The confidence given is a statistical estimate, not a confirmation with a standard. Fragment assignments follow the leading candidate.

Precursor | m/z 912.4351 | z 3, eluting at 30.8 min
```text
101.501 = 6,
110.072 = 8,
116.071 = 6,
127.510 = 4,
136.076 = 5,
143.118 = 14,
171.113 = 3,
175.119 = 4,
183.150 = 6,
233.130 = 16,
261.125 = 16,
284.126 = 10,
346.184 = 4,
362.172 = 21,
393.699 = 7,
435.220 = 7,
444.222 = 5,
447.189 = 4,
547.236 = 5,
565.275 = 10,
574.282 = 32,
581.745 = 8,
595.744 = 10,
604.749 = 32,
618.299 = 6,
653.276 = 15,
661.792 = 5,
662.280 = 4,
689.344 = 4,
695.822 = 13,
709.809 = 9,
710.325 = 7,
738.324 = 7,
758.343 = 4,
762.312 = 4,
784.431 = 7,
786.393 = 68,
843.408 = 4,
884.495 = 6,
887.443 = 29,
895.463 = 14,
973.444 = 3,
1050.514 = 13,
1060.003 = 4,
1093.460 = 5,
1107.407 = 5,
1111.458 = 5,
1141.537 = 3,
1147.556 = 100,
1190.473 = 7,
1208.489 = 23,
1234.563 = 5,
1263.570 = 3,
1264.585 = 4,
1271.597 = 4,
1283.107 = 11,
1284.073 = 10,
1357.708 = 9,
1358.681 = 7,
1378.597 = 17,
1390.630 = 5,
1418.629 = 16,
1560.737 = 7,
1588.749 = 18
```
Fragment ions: y1 175.119; y4 618.299; y5 689.344; y6 786.393; y6++ 393.699; y7 887.443; y7++ 444.222; y8 1050.514; y9 1147.556; y9++ 574.282; y11 1357.708; y17++ 1060.003; y18++ 1141.537; y20++ 1234.563; y21++ 1283.107; b2 171.113; b11 1263.570; b12 1378.597; b13++ 738.324; b14 1588.749; b15++ 843.408; y7-H2O++ 435.220; y9-H2O++ 565.275; a2 143.118; a14 1560.737; int. YP-CO 233.130; int. YP 261.125; int. PGE 284.126; int. PYT 362.172; int. PGEY 447.189; int. PRDYDD 762.312; imm(Y) 136.076
Putative peptide: GLPGEYPRDYDDPLPYTPAWQER
Match confidence: firm, 99%
Modified residues: none
Molecular formula: C125H175N31O39
Error: +6.3 ppm
Order taken from the database: G1-L2, G4-E5, P7-D11, W20-E22

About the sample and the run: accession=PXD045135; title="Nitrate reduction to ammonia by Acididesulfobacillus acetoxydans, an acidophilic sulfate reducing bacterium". The biological material was derived from Acididesulfobacillus acetoxydans. Conditions of this sample: strain: DSM 29876; material: cells; medium: anoxic basal medium with glycerol and yeast extract; time: mid-exponential phase; treatment: nitrate as electron acceptor (20 mM nitrate). Digested with trypsin. Acquisition details: instrument Orbitrap Exploris 480, fragmentation HCD.